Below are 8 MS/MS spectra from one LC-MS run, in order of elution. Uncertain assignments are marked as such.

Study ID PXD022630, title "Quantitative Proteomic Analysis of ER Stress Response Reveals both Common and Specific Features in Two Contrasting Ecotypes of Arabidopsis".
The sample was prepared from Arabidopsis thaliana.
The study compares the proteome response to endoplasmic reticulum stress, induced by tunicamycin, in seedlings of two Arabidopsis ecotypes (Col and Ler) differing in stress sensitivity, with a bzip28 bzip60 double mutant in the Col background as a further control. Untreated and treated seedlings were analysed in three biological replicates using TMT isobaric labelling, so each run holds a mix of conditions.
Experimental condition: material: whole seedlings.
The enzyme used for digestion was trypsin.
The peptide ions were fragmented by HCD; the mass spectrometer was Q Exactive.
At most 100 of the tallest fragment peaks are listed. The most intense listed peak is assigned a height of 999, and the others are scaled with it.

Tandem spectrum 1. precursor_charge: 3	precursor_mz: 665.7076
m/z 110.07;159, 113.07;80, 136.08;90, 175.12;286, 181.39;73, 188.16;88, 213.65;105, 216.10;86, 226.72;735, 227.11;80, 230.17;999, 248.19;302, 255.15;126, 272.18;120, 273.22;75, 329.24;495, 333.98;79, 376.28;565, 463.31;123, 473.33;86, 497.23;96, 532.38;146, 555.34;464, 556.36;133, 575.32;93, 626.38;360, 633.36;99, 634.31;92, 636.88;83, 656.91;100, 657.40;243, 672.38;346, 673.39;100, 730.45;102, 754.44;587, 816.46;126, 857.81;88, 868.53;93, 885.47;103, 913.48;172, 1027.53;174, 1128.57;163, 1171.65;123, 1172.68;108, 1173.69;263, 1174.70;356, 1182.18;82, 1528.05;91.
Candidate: [TMT6plex]-VPEAQITNSAT[Dehydrated]PTTTPR
Chance of being right: 0.55
Competing matches: [TMT6plex]-VPEAQITNS[Dehydrated]ATPTTTPR (prob. 0.30)
The peaks do not settle the modification site.
Fragment matches (first sequence): 175.12: y1+ | 230.17: tag ion | 255.15: y2-NH3+ | 272.18: y2+ | 329.24: b1+ | 555.34: b3+ | 575.32: y5+ | 626.38: b4+ | 672.38: y6+ | 673.39: y6+ iso1 | 754.44: b5+ | 913.48: y9+ | 1027.53: y10+ | 1128.57: y11+

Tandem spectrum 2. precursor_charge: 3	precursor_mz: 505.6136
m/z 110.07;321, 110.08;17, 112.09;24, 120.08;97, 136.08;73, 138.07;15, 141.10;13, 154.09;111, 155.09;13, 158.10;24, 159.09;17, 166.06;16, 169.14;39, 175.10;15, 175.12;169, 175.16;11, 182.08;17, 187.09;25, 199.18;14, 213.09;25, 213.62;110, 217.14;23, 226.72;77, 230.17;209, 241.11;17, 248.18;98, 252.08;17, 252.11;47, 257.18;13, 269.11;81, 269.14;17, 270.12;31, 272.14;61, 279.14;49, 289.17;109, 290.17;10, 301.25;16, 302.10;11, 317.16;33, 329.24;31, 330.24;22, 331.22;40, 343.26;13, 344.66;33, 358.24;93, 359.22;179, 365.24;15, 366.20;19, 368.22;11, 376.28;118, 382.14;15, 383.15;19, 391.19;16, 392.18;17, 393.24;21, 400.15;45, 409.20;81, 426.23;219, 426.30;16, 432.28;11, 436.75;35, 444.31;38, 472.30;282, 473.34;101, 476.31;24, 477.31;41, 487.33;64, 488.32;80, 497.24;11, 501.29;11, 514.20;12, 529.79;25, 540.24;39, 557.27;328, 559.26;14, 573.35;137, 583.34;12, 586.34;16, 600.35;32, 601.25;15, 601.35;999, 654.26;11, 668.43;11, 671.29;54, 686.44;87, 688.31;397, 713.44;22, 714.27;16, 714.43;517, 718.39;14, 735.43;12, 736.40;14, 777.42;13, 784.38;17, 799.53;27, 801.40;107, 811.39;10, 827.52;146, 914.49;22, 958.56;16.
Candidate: [TMT6plex]-ELELLMMHNR
Chance of being right: 0.99
Competing matches: nothing close
Fragment matches: 110.07: H immonium | 112.09: R-NH3 immonium | 158.10: y1-NH3+ | 175.12: y1+ | 213.62: y3++ | 230.17: tag ion | 241.11: internal-MH-CO | 252.11: internal-HN | 269.11: internal-MH | 272.14: y2-NH3+ | 279.14: y4++ | 289.17: y2+ | 290.17: y2+ iso1 | 331.22: a1+ | 344.66: y5++ | 359.22: b1+ | 383.15: internal-MHN | 400.15: internal-MMH | 409.20: y3-NH3+ | 426.23: y3+ | 444.31: a2+ | 472.30: b2+ | 514.20: internal-MMHN | 540.24: y4-NH3+ | 557.27: y4+ | 573.35: a3+ | 583.34: b3-H2O+ | 601.35: b3+ | 671.29: y5-NH3+ | 686.44: a4+ | 688.31: y5+ | 714.43: b4+ | 784.38: y6-NH3+ | 799.53: a5+ | 801.40: y6+ | 827.52: b5+ | 914.49: y7+ | 958.56: b6+

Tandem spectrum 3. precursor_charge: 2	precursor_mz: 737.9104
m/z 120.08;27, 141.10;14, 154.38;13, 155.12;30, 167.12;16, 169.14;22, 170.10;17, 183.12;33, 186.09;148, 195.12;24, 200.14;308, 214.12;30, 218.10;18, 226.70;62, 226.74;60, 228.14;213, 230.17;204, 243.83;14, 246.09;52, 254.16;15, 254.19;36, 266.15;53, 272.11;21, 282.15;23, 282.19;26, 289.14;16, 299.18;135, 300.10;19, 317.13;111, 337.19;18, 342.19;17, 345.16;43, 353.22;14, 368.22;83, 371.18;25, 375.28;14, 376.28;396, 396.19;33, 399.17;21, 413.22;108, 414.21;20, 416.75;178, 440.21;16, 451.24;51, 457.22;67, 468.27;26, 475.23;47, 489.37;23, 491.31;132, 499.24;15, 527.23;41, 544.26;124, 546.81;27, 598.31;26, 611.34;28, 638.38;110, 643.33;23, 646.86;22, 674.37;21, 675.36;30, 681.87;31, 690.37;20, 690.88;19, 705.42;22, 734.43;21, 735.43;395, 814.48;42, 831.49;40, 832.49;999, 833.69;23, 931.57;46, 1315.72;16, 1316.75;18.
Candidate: NIANMVPPFDK[TMT6plex]
Chance of being right: 0.99
Competing matches: nothing close
Fragment matches: 120.08: F immonium | 167.12: internal-PP-CO | 186.09: internal-AN | 195.12: internal-PP | 200.14: a2+ | 218.10: internal-NM-CO | 228.14: b2+ | 230.17: tag ion | 246.09: internal-NM | 282.15: b3-NH3+ | 299.18: b3+ | 317.13: internal-ANM | 342.19: internal-PPF | 345.16: internal-NMV | 376.28: y1+ | 396.19: b4-NH3+ | 413.22: b4+ | 416.75: y5++ | 457.22: internal-PPFD | 491.31: y2+ | 527.23: b5-NH3+ | 544.26: b5+ | 638.38: y3+ | 643.33: b6+ | 735.43: y4+ | 814.48: y5-H2O+ | 832.49: y5+ | 931.57: y6+

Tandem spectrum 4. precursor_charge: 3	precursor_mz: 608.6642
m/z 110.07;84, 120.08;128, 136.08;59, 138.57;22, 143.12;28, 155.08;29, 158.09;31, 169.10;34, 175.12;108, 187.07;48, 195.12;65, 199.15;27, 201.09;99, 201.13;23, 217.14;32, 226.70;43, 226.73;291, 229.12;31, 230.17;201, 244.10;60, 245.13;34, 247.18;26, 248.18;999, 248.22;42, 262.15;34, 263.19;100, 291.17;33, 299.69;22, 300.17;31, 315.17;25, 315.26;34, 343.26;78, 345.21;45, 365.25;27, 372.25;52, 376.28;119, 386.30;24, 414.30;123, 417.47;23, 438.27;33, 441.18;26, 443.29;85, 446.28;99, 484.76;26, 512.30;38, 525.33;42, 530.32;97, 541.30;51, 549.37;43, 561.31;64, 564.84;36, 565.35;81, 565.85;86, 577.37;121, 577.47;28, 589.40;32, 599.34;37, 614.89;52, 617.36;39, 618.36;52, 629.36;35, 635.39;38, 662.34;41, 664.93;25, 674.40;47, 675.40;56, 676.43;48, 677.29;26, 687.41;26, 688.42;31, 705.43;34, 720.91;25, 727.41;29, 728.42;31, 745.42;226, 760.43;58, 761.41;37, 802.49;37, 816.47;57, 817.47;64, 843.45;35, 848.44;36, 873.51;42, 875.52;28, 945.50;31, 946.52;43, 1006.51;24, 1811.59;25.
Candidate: [TMT6plex]-AAASSQMEAAIDALSR picked at isotope +3
Chance of being right: 0.98
Competing matches: nothing close
Fragment matches: 158.09: y1-NH3+ | 175.12: y1+ | 230.17: tag ion | 245.13: y2-NH3+ | 262.15: y2+ | 372.25: b2+ | 443.29: b3+ | 446.28: y4+ | 512.30: b4-H2O+ | 530.32: b4+ | 561.31: y5+ | 599.34: b5-H2O+ | 617.36: b5+ | 618.36: b5+ iso1 | 674.40: y6+ | 675.40: y6+ iso1 | 727.41: b6-H2O+ | 728.42: y7-NH3+ | 745.42: b6+ | 816.47: y8+ | 817.47: y8+ iso1

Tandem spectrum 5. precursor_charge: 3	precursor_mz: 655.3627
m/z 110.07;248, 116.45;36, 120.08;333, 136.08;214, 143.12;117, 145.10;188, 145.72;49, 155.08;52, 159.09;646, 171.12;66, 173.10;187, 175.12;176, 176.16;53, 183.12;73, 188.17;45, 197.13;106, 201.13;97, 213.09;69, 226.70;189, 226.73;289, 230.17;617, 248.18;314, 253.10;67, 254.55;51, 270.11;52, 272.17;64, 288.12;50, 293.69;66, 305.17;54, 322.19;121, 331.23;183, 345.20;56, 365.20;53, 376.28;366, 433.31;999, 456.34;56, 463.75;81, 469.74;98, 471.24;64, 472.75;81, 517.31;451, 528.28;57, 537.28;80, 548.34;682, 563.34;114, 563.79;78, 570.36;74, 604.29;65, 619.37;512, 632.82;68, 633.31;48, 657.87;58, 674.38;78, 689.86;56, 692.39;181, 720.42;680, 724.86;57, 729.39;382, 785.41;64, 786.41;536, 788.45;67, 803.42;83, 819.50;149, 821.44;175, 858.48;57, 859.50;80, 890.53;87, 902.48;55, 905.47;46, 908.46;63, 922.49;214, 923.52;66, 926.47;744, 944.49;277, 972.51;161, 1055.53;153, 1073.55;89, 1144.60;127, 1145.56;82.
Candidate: [TMT6plex]-TWPDGWTAVTADGK[TMT6plex] picked at isotope +1
Chance of being right: 0.99
Competing matches: nothing close
Fragment matches: 143.12: internal-AV-CO | 145.10: internal-TA-CO | 155.08: internal-TA-H2O | 159.09: W immonium | 171.12: internal-AV | 173.10: internal-TA | 183.12: internal-VT-H2O | 201.13: internal-VT | 213.09: internal-PD | 230.17: tag ion | 270.11: internal-PDG | 272.17: internal-TAV | 288.12: internal-TAD | 331.23: b1+ | 376.28: y1+ | 433.31: y2+ | 517.31: b2+ | 548.34: y3+ | 619.37: y4+ | 720.42: y5+ | 729.39: b4+ | 786.41: b5+ | 819.50: y6+ | 890.53: y7+ | 944.49: a6+ | 972.51: b6+ | 1055.53: b7-H2O+ | 1073.55: b7+ | 1144.60: b8+

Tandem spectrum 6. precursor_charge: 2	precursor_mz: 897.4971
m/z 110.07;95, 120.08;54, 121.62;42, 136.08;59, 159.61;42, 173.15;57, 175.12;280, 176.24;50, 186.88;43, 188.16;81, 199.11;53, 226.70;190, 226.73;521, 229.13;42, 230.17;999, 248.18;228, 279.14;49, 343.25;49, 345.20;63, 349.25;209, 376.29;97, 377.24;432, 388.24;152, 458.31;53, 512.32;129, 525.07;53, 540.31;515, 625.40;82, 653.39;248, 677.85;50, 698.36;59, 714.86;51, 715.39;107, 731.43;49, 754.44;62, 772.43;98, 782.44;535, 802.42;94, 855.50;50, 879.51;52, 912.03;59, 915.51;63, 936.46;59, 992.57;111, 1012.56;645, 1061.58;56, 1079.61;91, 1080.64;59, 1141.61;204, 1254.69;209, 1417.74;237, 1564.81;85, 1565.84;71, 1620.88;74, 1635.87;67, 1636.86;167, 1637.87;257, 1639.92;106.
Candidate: [TMT6plex]-FYIQ[Deamidated]PLSPTEAAAR
Chance of being right: 0.99
Competing matches: nothing close
Fragment matches: 120.08: F immonium | 136.08: Y immonium | 175.12: y1+ | 199.11: internal-PT | 229.13: y2-NH3+ | 230.17: tag ion | 349.25: a1+ | 377.24: b1+ | 388.24: y4+ | 512.32: a2+ | 540.31: b2+ | 625.40: a3+ | 653.39: b3+ | 698.36: y7-NH3+ | 715.39: y7+ | 754.44: a4+ | 782.44: b4+ | 802.42: y8+ | 879.51: b5+ | 915.51: y9+ | 992.57: b6+ | 1012.56: y10+ | 1061.58: b7-H2O+ | 1079.61: b7+ | 1141.61: y11+ | 1254.69: y12+ | 1417.74: y13+

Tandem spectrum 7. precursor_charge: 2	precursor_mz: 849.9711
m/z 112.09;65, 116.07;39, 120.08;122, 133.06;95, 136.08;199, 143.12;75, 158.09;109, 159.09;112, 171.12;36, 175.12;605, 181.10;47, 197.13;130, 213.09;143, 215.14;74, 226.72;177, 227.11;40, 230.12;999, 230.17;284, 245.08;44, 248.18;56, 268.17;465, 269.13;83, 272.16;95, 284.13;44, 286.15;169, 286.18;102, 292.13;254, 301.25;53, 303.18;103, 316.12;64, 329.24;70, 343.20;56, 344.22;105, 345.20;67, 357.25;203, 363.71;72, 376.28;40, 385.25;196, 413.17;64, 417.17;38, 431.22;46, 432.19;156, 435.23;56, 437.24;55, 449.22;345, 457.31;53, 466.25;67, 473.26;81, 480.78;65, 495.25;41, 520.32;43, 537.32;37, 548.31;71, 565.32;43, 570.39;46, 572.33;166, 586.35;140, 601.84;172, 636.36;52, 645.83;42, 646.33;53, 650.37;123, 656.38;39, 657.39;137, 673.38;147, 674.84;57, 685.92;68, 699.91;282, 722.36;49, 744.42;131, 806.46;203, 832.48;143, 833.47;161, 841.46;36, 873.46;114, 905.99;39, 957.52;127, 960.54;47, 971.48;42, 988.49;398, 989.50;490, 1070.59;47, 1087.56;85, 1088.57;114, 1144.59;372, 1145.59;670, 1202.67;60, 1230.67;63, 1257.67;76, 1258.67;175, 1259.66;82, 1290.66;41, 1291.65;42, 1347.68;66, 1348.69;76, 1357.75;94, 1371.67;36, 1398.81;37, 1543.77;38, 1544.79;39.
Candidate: [TMT6plex]-DQVTAEDVGIVIPN
Chance of being right: 0.99
Competing matches: nothing close
Fragment matches: 133.06: y1+ | 213.09: y2-NH3+ | 230.12: y2+ | 230.17: tag ion | 272.16: internal-VTA | 316.12: internal-AED | 343.20: y3+ | 345.20: b1+ | 417.17: internal-TAED | 473.26: b2+ | 572.33: b3+ | 673.38: b4+ | 744.42: b5+ | 841.46: precursor-NH3++ | 873.46: b6+ | 988.49: b7+ | 989.50: b7+ iso1 | 1087.56: b8+ | 1088.57: b8+ iso1 | 1144.59: b9+ | 1257.67: b10+

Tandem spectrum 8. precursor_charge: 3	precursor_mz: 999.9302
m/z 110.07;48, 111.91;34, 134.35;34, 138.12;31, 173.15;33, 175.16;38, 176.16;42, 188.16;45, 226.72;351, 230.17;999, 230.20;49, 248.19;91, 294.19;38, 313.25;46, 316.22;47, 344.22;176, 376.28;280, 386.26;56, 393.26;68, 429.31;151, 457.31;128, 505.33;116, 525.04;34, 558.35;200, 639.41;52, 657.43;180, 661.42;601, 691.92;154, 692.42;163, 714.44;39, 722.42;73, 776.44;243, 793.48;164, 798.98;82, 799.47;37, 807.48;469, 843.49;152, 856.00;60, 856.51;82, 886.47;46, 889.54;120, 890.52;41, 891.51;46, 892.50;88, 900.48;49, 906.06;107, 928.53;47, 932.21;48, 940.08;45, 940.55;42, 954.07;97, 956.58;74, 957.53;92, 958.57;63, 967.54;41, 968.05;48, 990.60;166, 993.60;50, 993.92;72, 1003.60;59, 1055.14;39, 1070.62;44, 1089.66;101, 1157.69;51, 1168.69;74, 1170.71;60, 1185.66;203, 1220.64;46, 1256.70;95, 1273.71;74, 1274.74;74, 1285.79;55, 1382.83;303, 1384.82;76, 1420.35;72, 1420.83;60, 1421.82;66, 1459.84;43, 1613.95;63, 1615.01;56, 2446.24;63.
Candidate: [TMT6plex]-NLTVGELNDAK[TMT6plex]PPVVTLN[Deamidated]GVEK[TMT6plex] picked at isotope +2
Chance of being right: 0.90
Competing matches: nothing close
Fragment matches: 230.17: tag ion | 294.19: y3-NH3++ | 316.22: a1+ | 344.22: b1+ | 376.28: y1+ | 393.26: internal-PPVV | 429.31: a2+ | 457.31: b2+ | 505.33: y2+ | 558.35: b3+ | 639.41: b4-H2O+ | 657.43: b4+ | 661.42: y4+ | 691.92: y11++ | 692.42: y11++ iso1 | 714.44: b5+ | 776.44: y5+ | 798.98: b11-NH3++ | 799.47: b11-NH3++ iso1 | 807.48: b11++ | 843.49: b6+ | 856.00: b12++ | 856.51: b12++ iso1 | 889.54: y6+ | 906.06: y13++ | 954.07: b14++ | 956.58: b7+ | 990.60: y7+ | 993.60: precursor-NH3+++ | 1003.60: b15++ | 1070.62: b8+ | 1089.66: y8+ | 1170.71: y9-H2O+ | 1185.66: b9+ | 1256.70: b10+ | 1285.79: y10+ | 1382.83: y11+ | 1613.95: b11+